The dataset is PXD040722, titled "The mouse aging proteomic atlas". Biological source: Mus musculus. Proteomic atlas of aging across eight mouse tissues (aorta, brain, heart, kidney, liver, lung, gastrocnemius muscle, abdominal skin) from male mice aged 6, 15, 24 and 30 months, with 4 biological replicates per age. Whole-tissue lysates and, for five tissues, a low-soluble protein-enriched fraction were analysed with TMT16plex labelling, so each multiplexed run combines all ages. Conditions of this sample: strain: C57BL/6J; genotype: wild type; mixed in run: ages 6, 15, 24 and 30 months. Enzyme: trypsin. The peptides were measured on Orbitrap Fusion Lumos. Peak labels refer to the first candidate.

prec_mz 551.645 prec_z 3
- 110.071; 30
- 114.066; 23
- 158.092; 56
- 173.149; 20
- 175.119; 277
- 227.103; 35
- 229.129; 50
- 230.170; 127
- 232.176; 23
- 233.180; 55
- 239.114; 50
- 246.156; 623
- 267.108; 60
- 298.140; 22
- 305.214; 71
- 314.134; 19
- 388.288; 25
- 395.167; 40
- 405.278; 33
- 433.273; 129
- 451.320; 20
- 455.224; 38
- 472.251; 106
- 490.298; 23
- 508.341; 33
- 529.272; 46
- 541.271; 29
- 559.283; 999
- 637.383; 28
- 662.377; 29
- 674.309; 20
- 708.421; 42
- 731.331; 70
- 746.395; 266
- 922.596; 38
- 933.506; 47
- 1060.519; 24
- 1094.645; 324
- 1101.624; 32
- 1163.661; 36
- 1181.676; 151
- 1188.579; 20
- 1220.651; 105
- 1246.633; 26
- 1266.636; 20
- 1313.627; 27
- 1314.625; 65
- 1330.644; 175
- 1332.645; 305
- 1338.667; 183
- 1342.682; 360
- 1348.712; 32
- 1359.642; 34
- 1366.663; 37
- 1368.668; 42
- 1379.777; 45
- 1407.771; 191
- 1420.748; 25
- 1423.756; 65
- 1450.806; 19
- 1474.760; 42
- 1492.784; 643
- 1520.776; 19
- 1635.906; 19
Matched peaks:
175.119,y1
246.156,y2
472.251,y4
559.283,y5
674.309,y6
731.331,y7
1220.651,y9
433.273,b1
490.298,b2
922.596,b3
1094.645,b5
1181.676,b6
1407.771,b8
158.092,y1-NH3
229.129,y2-NH3
455.224,y4-NH3
541.271,y5-H2O
1163.661,b6-H2O
405.278,a1
1379.777,a8
227.103,internal-PE
298.140,internal-PEA
314.134,internal-SPE
662.377,internal-GK[+304.2071]GD
305.214,tag ion
Shortlist:
1. [+304.2071]-QGK[+304.2071]GDSPEAR (prob. 0.99)
Modified residues: a TMTpro tag on the N-terminus and a TMTpro tag on K3
Elemental formula: C57[13C]14H119N17[15N]4O23
Bond coverage: 8 of 9
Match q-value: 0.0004
From protein: Vinculin (Vcl, Q64727)
Position in protein: 451-460
Taxon: Mus musculus
Stretches of unproven order: P7-E8